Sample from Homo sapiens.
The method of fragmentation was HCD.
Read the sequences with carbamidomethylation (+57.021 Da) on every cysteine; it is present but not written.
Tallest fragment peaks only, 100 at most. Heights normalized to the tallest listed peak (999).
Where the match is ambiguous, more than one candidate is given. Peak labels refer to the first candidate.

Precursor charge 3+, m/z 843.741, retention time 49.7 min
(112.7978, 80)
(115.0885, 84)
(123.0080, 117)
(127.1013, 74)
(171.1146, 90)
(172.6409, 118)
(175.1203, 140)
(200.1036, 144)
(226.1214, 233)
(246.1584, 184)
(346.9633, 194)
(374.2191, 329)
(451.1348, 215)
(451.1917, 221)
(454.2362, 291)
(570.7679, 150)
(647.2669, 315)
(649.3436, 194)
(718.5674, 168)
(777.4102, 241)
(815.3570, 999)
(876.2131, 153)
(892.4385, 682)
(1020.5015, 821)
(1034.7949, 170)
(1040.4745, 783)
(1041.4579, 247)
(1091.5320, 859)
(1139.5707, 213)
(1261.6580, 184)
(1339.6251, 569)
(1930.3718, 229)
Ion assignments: y1 +R at 175.1203, y2 +A at 246.1584, y4 +GA at 374.2191, y6 +FQ at 649.3436, y7 +Q at 777.4102, y8 +D at 892.4385, y9 +Q at 1020.5015, y10 +A at 1091.5320, y12 +AV at 1261.6580, b5 at 647.2669, b7 +PA at 815.3570, b9 +PQ at 1040.4745, b12 +VEA at 1339.6251, int AV at 171.1146, int AQ at 200.1036, int PQ at 226.1214, int PQVE at 454.2362
Interpretation: (pyro)-QHPDWPAPQVEAVAQDQFQGAAR
Estimated probability: 99%
Matched intensity: 74% | Cleavages seen: 13 of 22 | Source protein: Hyaluronidase-1 (HYAL1, Q12794) | Residues: 158-180 | Neutral mass: 2528.201 Da | Stretches of unproven order: Q1-W5, P6-A7, P8-Q9, V10-E11, F18-Q19, G20-A21